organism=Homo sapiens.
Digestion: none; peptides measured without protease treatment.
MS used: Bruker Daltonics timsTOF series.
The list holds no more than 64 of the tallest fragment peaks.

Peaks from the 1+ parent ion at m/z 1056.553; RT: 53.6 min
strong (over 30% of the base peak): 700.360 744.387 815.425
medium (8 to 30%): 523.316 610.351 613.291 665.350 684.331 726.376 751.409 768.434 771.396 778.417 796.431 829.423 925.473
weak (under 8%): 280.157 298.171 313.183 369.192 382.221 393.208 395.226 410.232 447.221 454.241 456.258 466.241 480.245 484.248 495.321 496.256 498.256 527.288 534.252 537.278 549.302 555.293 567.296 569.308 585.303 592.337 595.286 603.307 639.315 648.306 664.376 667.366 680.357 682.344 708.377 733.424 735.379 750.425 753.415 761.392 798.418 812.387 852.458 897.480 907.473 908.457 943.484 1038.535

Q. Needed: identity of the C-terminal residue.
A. Leucine or isoleucine, symbol L/I.

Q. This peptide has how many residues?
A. Its length is 9 residues.

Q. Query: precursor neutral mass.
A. 1055.546 Da; that is (m/z − 1.00728) times 1.

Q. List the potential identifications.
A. IQAPLSWEL (prob. 90%)

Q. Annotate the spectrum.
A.
| m/z | ion |
|---|---|
| 744.387 | y6 |
| 815.425 | y7 |
| 796.431 | b7 |
| 925.473 | b8 |
| 613.291 | int. PLSWE |
| 610.351 | b6 |
| 778.417 | b7-H2O |
| 523.316 | b5 |
| 726.376 | y6-H2O |
| 768.434 | a7 |
| 592.337 | b6-H2O |
| 313.183 | b3 |
| 534.252 | y4 |
| 298.171 | int. PLS |
| 495.321 | a5 |
| 410.232 | b4 |
| 484.248 | int. PLSW |
| 897.480 | a8 |
| 943.484 | y8 |
| 447.221 | y3 |
| 393.208 | b4-NH3 |

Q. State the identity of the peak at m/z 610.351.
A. The identity of the m/z 610.351 peak is b6: the first 6 residues (IQAPLS), charge 1+.

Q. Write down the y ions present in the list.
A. y3, y4, y6, y7 and y8.

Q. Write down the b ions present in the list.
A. b3, b4, b5, b6, b7 and b8.